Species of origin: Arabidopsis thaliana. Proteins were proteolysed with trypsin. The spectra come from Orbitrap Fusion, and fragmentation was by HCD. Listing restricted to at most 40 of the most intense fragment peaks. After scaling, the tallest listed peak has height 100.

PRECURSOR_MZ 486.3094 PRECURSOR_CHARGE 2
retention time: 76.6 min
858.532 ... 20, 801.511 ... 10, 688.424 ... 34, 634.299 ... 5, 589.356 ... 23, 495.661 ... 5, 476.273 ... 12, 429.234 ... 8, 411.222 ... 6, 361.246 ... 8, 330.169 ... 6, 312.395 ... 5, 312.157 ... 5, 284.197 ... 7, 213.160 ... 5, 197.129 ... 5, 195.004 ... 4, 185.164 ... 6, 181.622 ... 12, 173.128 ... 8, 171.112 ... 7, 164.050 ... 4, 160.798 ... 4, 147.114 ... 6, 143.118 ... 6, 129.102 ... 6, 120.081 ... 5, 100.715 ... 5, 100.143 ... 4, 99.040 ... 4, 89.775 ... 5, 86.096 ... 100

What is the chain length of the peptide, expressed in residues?
Peptide length = 9 residues.

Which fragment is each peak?
147.11 y1, 361.25 y3, 476.27 y4, 589.36 y5, 688.42 y6, 801.51 y7, 858.53 y8, 171.11 b2, 284.20 b3, 129.10 y1-H2O, 143.12 a2, 185.16 internal-IV-CO, 213.16 internal-IV, 312.16 internal-IDT-H2O, 330.17 internal-IDT, 429.23 internal-VIDT, 86.10 imm L/I

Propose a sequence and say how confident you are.
LGIVIDTIK
Confidence: 99%

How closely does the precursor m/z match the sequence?
Taking 486.3104 as the calculated m/z, the error equals -2.1 ppm.

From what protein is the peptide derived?
Ribosomal L18p/L5e family protein (C24_LOCUS13284, A0A5S9XEB4), residues 171 to 179 (not unique: other genes encoding it, 2).